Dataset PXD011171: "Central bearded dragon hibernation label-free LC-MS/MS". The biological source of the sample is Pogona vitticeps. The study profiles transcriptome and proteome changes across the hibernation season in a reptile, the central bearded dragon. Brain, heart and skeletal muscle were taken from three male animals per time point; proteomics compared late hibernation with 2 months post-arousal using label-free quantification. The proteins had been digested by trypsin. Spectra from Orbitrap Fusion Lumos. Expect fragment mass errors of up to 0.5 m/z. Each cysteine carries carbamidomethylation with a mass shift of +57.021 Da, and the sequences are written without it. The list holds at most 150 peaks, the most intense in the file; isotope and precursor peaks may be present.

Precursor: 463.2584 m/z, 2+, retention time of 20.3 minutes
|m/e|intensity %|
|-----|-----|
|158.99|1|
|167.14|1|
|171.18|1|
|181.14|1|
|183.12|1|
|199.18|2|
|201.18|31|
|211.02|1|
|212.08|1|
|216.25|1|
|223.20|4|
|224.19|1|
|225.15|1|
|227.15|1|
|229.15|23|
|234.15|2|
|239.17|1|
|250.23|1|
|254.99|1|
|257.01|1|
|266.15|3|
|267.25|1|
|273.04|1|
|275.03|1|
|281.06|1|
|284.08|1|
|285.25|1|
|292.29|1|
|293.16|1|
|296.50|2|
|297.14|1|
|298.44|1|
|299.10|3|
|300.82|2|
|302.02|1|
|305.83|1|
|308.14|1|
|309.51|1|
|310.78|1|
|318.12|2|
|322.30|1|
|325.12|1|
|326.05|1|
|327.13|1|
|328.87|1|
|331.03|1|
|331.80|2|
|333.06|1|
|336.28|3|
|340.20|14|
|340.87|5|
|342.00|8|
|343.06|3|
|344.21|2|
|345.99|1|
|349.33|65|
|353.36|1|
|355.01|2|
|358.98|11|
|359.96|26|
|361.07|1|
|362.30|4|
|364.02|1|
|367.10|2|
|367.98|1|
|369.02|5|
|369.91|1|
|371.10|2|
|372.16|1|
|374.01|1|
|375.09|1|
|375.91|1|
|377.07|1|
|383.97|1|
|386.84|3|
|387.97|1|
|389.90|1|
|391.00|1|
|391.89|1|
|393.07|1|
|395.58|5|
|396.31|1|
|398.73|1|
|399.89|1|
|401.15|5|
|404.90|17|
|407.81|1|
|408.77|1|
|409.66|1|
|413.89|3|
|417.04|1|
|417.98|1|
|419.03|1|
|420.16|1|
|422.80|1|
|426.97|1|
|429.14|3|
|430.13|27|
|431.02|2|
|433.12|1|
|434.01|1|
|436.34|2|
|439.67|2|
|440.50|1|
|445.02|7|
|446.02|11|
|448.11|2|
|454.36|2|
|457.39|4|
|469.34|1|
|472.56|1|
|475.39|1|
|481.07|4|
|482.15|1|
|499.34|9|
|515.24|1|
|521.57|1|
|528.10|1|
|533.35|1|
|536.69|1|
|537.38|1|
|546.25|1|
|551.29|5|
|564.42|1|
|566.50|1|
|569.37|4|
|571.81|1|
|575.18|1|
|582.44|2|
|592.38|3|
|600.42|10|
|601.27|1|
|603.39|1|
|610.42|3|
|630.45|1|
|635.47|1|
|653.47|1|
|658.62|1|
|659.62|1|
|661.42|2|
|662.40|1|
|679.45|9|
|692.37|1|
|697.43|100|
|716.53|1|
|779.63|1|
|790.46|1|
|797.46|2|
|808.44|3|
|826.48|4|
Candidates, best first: {"VEPTHKSK": "99%"}
Modified residues: none; Monoisotopic mass: 924.5029 Da; Precursor mass error: -0.7 ppm; Matched intensity: 54%; Order not fixed by the main ion series: K6-K8
Matched peaks:
a2: 201.18
b2: 229.15
y6-H2O(2+): 340.20
y6(2+): 349.33
y3: 362.30
y7-H2O(2+): 404.90
y7(2+): 413.89
precursor-H2O(2+): 454.36
y4: 499.34
y5: 600.42
y5+i: 601.27
y6-H2O: 679.45
y6: 697.43
y7-H2O: 808.44
y7: 826.48